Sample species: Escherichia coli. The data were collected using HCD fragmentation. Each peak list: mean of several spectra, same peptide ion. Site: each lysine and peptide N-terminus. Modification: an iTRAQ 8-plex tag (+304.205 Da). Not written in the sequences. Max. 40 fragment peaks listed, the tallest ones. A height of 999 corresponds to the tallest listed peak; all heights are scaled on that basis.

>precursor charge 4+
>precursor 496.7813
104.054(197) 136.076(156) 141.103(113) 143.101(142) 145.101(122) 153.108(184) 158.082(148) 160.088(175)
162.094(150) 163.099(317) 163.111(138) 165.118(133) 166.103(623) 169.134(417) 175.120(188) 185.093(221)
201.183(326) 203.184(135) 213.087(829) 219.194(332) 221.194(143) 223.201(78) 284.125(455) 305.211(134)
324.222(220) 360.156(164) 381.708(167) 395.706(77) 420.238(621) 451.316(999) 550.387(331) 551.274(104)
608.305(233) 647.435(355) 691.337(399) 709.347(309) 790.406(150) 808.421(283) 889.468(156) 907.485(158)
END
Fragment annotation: 104.05 [imm(M)] | 185.09 [internal PD-CO] | 213.09 [internal PD] | 284.13 [internal PDA] | 305.21 [tag ion] | 324.22 [y3 2+] | 360.16 [internal FPD] | 420.24 [b1] | 451.32 [y1] | 550.39 [y2] | 551.27 [b2] | 608.31 [b3] | 647.44 [y3] | 691.34 [b4-H2O] | 709.35 [b4] | 790.41 [b5-H2O] | 808.42 [b5] | 889.47 [b6-H2O] | 907.49 [b6]
Proposed peptide: DMGTVVFPDAPVK, probability 99%
PTMs: only the fixed ones; Chemical formula: C76[13C]14H146N20[15N]2O25S; Calculated mass: 1983.0961 Da; Explained intensity: 60%; Bonds covered: 9 of 12; Protein: Cytidylate kinase (cmk, P0A6I0); Residues: 132-144; Residues whose order the peaks leave open: F7-A10